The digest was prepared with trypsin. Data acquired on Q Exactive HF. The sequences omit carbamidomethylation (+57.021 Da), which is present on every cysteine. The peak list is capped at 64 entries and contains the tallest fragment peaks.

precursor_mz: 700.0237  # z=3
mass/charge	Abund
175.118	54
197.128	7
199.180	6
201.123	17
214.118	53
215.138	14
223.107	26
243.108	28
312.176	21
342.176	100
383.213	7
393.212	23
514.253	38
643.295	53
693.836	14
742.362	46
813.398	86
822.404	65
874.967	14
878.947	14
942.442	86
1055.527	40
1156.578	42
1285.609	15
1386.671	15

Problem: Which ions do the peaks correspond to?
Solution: [(175.118, "y1 +R"), (312.176, "y2 +H"), (383.213, "y3 +A"), (514.253, "y4 +M"), (643.295, "y5 +E"), (742.362, "y6 +V"), (813.398, "y7 +A"), (942.442, "y8 +E"), (1055.527, "y9 +L"), (1156.578, "y10 +T"), (1285.609, "y11 +E"), (1386.671, "y12 +T"), (693.836, "y12(2+)"), (822.404, "y15(2+) +GSL"), (878.947, "y16(2+) +I"), (214.118, "b2 +VN"), (342.176, "b3 +Q"), (197.128, "internal-LT-H2O"), (201.123, "internal-SL"), (215.138, "internal-LT"), (243.108, "internal-NQ")]

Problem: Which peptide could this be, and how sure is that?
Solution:
  VNQIGSLTETLEAVEMAHR, probability 0.99

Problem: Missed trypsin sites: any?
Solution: No site was missed.

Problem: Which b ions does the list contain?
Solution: b2 and b3.

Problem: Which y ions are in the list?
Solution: y1, y2, y3, y4, y5, y6, y7, y8, y9, y10, y11, y12, y15 and y16.

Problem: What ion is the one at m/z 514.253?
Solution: Assignment for m/z 514.253: y4, i.e. the last 4 residues (MAHR), charge 1+.